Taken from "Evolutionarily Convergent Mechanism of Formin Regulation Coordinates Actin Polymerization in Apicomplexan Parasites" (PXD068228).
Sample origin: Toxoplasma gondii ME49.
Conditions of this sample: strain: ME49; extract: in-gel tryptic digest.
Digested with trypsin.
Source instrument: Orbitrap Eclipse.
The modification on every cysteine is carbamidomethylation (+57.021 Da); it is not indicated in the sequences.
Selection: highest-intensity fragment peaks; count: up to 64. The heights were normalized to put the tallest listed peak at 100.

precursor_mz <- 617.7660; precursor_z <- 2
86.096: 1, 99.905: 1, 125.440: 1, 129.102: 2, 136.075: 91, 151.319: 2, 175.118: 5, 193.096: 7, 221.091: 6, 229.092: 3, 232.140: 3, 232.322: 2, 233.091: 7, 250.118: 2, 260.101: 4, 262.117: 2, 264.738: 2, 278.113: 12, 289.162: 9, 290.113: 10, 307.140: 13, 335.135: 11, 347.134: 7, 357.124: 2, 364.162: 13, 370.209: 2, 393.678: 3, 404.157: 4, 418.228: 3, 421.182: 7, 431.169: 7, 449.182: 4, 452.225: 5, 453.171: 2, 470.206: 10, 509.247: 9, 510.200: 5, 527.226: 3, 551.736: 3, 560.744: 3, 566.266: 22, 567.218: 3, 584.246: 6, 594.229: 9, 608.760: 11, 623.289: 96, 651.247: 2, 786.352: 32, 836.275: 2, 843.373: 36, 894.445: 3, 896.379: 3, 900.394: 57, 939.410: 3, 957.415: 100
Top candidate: GGYGGGYGGGYGGR, 99%
Mods: none | Mass error: +0.9 ppm | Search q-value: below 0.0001 | Protein match: Domain K-type RNA binding proteins family protein (TGME49_235930, A0A125YQ54) | Position in protein: 465-478 | Organism: Toxoplasma gondii
Ions assigned: 136.08 immonium Y, 175.12 y1, 193.10 int GY-28, 221.09 int GY, 232.14 y2, 250.12 a3, 260.10 b3-18, 278.11 b3, 289.16 y3, 307.14 a4, 335.14 b4, 393.68 y8^2, 421.18 a6, 431.17 b6-18, 449.18 b6, 452.23 y4, 509.25 y5, 560.74 y12^2, 566.27 y6, 594.23 b7-18, 608.76 parent-18^2, 623.29 y7, 651.25 b8-18, 786.35 y8, 843.37 y9, 900.39 y10, 957.42 y11